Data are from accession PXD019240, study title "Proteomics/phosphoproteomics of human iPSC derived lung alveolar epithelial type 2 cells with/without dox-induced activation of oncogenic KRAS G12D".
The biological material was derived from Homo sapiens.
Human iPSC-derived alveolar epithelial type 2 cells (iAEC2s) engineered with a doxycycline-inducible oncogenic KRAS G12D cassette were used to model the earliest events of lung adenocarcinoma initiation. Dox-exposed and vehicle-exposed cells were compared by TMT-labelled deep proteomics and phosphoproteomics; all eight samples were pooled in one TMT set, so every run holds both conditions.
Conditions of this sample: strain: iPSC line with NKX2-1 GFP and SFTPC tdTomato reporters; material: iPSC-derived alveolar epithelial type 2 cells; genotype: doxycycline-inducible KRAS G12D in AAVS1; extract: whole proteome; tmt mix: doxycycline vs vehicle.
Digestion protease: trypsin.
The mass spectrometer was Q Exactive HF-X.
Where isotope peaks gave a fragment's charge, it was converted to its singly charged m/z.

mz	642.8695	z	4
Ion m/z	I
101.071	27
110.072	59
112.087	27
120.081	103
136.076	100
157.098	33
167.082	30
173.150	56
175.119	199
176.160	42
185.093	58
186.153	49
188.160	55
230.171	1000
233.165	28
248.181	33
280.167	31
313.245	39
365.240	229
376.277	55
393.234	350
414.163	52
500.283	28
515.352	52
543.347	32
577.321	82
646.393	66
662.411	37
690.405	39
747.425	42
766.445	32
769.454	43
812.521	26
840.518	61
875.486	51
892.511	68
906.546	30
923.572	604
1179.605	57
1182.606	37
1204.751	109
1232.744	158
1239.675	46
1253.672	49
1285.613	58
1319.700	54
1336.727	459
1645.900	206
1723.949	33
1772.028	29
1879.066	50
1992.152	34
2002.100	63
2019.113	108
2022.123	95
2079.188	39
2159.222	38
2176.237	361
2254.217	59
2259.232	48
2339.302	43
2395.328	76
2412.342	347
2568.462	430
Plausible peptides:
  (+229.16)-YPSLGQK(+229.16)PGGSDFLMK(+229.16)R - near certain
Mods: a TMT 6/10/11-plex tag on the N-terminus, a TMT 6/10/11-plex tag on K7 and a TMT 6/10/11-plex tag on K16 | Calculated monoisotopic mass: 2567.4502 Da | Error: -0.5 ppm | Share of listed intensity explained: 75% | Backbone bonds with an ion: 10 of 16 | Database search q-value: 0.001 | Protein: Alpha-endosulfine (ENSA, O43768) | Location: 41-57 | Taxon: Homo sapiens | Measured neutral mass: 2567.449 Da
Ions assigned: 101.071: immonium Q; 112.087: immonium R-NH3; 120.081: immonium F; 136.076: immonium Y; 157.098: PS-CO internal; 167.082: PS-H2O internal; 175.119: y1; 185.093: PS internal; 230.171: intact tag; 365.240: a1; 393.234: b1; 414.163: PGGSD internal; 515.352: y2-NH3; 543.347: GQK(+229.16) internal; 577.321: b3; 646.393: y3-NH3; 662.411: a4; 690.405: b4; 747.425: b5; 840.518: PSLGQK(+229.16) internal; 875.486: b6; 906.546: y5-NH3; 923.572: y5; 1204.751: a7; 1232.744: b7; 1239.675: y9; 1319.700: y10-NH3; 1336.727: y10; 1645.900: b12; 1879.066: y13; 1992.152: y14; 2079.188: y15; 2159.222: y16-NH3; 2176.237: y16; 2568.462: precursor